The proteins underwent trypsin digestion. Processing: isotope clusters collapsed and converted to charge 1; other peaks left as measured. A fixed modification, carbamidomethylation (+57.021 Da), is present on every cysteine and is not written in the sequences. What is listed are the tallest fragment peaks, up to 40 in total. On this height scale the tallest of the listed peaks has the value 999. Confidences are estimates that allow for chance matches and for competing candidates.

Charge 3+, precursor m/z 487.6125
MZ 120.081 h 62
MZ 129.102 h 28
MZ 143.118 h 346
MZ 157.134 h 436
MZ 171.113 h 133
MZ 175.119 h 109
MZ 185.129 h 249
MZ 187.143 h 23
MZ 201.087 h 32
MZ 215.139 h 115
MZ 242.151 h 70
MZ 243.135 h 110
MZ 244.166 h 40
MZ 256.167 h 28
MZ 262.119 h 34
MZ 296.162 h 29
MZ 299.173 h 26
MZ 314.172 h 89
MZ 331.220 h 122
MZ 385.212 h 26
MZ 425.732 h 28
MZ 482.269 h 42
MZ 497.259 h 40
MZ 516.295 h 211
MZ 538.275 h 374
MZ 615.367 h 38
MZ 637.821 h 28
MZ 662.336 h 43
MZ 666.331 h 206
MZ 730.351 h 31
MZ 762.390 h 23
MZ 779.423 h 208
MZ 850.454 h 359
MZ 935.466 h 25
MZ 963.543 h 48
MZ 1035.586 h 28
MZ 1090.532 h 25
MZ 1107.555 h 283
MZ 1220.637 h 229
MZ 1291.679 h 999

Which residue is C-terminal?
R, arginine.

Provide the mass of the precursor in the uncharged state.
It is 1459.816 Da, since (m/z − 1.00728) × 3 gives that value.

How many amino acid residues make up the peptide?
It contains 13 residues.

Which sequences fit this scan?
AILEAIALQPHER, strong

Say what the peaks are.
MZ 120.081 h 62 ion none
MZ 129.102 h 28 ion none
MZ 143.118 h 346 ion none
MZ 157.134 h 436 ion a2
MZ 171.113 h 133 ion none
MZ 175.119 h 109 ion y1
MZ 185.129 h 249 ion b2
MZ 187.143 h 23 ion none
MZ 201.087 h 32 ion none
MZ 215.139 h 115 ion none
MZ 242.151 h 70 ion none
MZ 243.135 h 110 ion none
MZ 244.166 h 40 ion none
MZ 256.167 h 28 ion internal-AIA
MZ 262.119 h 34 ion none
MZ 296.162 h 29 ion internal-LEA-H2O
MZ 299.173 h 26 ion none
MZ 314.172 h 89 ion internal-LEA
MZ 331.220 h 122 ion none
MZ 385.212 h 26 ion internal-EAIA
MZ 425.732 h 28 ion y7++
MZ 482.269 h 42 ion y8++
MZ 497.259 h 40 ion none
MZ 516.295 h 211 ion none
MZ 538.275 h 374 ion y4
MZ 615.367 h 38 ion none
MZ 637.821 h 28 ion none
MZ 662.336 h 43 ion none
MZ 666.331 h 206 ion y5
MZ 730.351 h 31 ion none
MZ 762.390 h 23 ion y6-NH3
MZ 779.423 h 208 ion y6
MZ 850.454 h 359 ion y7
MZ 935.466 h 25 ion none
MZ 963.543 h 48 ion y8
MZ 1035.586 h 28 ion none
MZ 1090.532 h 25 ion none
MZ 1107.555 h 283 ion none
MZ 1220.637 h 229 ion none
MZ 1291.679 h 999 ion none

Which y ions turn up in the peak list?
y1, y4, y5, y6, y7 and y8.

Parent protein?
GDP-Man:Man(3)GlcNAc(2)-PP-Dol alpha-1,2-mannosyltransferase (LOC113500338, A0A7E5W9L7, Trichoplusia ni), residues 445 to 457.

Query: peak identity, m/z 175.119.
Ion y1 is the peak at m/z 175.119: the last residue (R), charge 1+.

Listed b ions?
b2.